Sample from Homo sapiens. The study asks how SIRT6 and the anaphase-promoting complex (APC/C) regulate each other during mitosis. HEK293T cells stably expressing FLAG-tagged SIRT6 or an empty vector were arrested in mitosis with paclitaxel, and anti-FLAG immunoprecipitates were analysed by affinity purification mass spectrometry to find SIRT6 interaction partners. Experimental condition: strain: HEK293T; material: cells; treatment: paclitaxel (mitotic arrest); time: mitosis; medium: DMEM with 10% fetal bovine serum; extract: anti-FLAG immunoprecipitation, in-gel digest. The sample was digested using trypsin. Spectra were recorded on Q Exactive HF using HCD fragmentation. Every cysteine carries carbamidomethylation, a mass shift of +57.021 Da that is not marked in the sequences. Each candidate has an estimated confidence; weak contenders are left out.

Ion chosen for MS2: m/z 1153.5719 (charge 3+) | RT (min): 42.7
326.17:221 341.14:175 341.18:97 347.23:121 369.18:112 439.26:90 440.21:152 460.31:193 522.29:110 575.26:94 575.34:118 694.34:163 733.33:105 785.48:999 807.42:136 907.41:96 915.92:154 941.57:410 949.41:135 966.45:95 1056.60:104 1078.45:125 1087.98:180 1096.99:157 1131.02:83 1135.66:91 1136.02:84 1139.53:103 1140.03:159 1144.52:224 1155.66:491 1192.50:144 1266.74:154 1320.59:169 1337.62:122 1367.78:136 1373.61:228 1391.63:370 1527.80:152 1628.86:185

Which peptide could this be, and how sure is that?
KTSEEGTSEENKAPENVTCTIPDGVPIDITVK
Est. probability: 0.98
Runners-up: none

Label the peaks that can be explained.
y3 347.23, y4 460.31, y5 575.34, y7 785.48, y9 941.57, y10 1056.60, y12 1266.74, y13 1367.78, y14 1527.80, y15 1628.86, b5 575.26, b7 733.33, b9 949.41, b10 1078.45, b11 1192.50, b12 1320.59, b13 1391.63, b17++ 915.92, b18++ 966.45, b20++ 1096.99, b25++ 1337.62, b13-H2O 1373.61, b17-NH3++ 907.41, b20-H2O++ 1087.98, b21-H2O++ 1144.52, internal-IPD 326.17, internal-PEN 341.14, internal-PDGV 369.18, internal-PIDI 439.26, internal-PENV 440.21

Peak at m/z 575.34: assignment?
The signal at m/z 575.34 corresponds to y5, namely the last 5 residues (DITVK), charge 1+.

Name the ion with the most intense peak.
m/z 785.48 is due to y7, that is, the last 7 residues (PIDITVK), charge 1+.

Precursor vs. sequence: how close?
With a calculated m/z of 1153.5663, the error comes to +4.9 ppm.

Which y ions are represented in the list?
y3, y4, y5, y7, y9, y10, y12, y13, y14 and y15.